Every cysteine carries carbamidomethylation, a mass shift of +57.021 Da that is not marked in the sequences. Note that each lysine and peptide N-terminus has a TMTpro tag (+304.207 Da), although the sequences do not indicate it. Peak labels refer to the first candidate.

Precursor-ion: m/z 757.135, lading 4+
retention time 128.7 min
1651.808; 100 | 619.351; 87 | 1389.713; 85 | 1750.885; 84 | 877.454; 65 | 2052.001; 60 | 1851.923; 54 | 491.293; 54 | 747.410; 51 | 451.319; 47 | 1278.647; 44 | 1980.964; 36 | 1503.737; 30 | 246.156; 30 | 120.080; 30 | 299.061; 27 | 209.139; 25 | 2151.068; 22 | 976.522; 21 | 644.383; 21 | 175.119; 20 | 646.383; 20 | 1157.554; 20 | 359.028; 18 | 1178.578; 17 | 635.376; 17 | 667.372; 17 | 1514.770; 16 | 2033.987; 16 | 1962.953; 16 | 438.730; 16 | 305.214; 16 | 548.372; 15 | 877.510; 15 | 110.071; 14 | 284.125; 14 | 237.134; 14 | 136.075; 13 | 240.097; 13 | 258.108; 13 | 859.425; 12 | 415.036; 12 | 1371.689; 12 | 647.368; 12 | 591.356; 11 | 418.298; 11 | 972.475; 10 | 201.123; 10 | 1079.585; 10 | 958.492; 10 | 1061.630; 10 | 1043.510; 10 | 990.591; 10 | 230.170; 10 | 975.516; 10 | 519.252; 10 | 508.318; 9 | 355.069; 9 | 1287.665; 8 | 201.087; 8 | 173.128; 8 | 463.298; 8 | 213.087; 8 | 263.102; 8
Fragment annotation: {"175.119": "y1", "246.156": "y2", "644.383": "y5", "1287.665": "y11", "1503.737": "y13", "491.293": "b1", "619.351": "b2", "747.410": "b3", "975.516": "b5", "972.475": "y8-NH3", "1043.510": "y9-NH3", "1157.554": "y10-NH3", "1371.689": "y12-NH3", "1962.953": "y17-NH3", "2033.987": "y18-NH3", "859.425": "b4-NH3", "958.492": "b5-NH3", "463.298": "a1", "591.356": "a2", "120.080": "F immonium", "305.214": "cleaved tag"}
Peptide call: WQQEVAETVFDTINAETDRLEAR
Estimated probability: 90%
PTMs: only the fixed ones; Monoisotopic mass: 3024.5113 Da; Share of listed intensity explained: 32%; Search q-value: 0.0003; Protein's organism: Mus musculus; Precursor neutral mass: 3024.511 Da
Another precursor seems to contribute: QYAPLLAVFSSQGQSELVLLQK (4+), giving y1 451.319, b3 667.372, b5 877.510, b6 990.591, b7 1061.630

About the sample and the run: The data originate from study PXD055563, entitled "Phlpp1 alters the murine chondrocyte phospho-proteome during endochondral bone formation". The sample comes from Mus musculus. Sample conditions: material: chondrocytes; extract: total protein (unenriched); fraction: 10. Cleaved with trypsin. MS/MS acquired on Orbitrap Fusion Lumos.